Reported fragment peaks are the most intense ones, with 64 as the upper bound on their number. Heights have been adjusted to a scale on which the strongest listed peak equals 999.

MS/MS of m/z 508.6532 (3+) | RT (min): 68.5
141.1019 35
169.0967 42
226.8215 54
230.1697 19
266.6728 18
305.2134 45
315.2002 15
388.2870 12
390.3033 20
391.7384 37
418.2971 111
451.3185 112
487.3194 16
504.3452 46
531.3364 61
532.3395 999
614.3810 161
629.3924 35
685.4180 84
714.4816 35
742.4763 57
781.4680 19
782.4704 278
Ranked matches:
- [TMTpro]-LNPLPAYK[TMTpro]	0.99
Formula: C60[13C]14H120N12[15N]4O17
Calculated monoisotopic mass: 1522.9368 Da
Mass error: +0.6 ppm
Cleavages seen: 7 of 7
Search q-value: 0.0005
Source protein: Soluble lytic murein transglycosylase (Bd1285, Q6MNH0)
Location: 225-232
Species: Bdellovibrio bacteriovorus
Observed mass: 1522.938 Da
Residues whose order the peaks leave open: none
Peak labels:
141.1019 35 internal-PA-CO
169.0967 42 internal-PA
226.8215 54 n/a
230.1697 19 n/a
266.6728 18 n/a
305.2134 45 whole tag
315.2002 15 n/a
388.2870 12 n/a
390.3033 20 a1+
391.7384 37 y4++
418.2971 111 b1+
451.3185 112 y1+
487.3194 16 n/a
504.3452 46 a2+
531.3364 61 n/a
532.3395 999 b2+
614.3810 161 y2+
629.3924 35 b3+
685.4180 84 y3+
714.4816 35 a4+
742.4763 57 b4+
781.4680 19 n/a
782.4704 278 y4+

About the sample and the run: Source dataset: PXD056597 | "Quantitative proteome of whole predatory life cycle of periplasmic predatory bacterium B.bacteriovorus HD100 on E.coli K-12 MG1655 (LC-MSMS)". Sample from Bdellovibrio bacteriovorus HD100. Sample conditions: strain: HD100 and K-12 MG1655; material: cell pellet; genotype: wild type; medium: Ca/HEPES buffer. Protease: trypsin. The spectra were recorded on Orbitrap Fusion Lumos.